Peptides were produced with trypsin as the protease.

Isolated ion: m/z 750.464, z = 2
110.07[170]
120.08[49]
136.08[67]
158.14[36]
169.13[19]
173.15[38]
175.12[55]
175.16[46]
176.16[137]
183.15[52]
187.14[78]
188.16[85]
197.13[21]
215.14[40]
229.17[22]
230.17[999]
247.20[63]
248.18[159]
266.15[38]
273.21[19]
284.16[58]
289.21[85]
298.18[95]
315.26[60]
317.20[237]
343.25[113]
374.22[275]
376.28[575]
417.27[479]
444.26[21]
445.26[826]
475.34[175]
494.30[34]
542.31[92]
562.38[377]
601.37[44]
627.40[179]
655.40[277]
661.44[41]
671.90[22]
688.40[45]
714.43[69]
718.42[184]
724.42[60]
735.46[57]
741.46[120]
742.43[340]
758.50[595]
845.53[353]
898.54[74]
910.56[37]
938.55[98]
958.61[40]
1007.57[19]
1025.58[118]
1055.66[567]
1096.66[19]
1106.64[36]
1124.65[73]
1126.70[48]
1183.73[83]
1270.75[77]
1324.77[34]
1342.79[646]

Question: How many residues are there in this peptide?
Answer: The peptide is 11 residues long.

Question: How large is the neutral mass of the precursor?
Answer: The m/z less the proton mass (1.00728), all multiplied by 2, is 1498.913 Da.

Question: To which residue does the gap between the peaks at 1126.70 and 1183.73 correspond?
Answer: The spacing of 57.03 matches glycine (G), whose residue mass is 57.02.

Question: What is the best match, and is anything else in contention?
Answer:
1. (tmt)-SGAPISPVSVK(tmt), 0.99

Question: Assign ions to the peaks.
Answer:
mz,ion
169.13,int. PV-CO
197.13,int. PV
230.17,whole tag
266.15,int. SPV-H2O
284.16,int. SPV
289.21,a1
298.18,int. PIS
317.20,b1
374.22,b2
376.28,y1
417.27,a3
445.26,b3
475.34,y2
494.30,int. PISPV
542.31,b4
562.38,y3
627.40,a5
655.40,b5
661.44,y4
714.43,a6
724.42,b6-H2O
741.46,precursor-H2O++
742.43,b6
758.50,y5
845.53,y6
910.56,a8
938.55,b8
958.61,y7
1007.57,b9-H2O
1025.58,b9
1055.66,y8
1096.66,a10
1106.64,b10-H2O
1124.65,b10
1126.70,y9
1183.73,y10

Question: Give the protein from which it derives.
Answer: High molecular weight rhoptry protein 3 (RhopH3, B0M0W2), residues 391 to 401 (shared; other genes: 1).

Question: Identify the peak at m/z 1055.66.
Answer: m/z 1055.66 = y8; the last 8 residues (PISPVSVK), charge 1+.

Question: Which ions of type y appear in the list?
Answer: y1, y2, y3, y4, y5, y6, y7, y8, y9 and y10.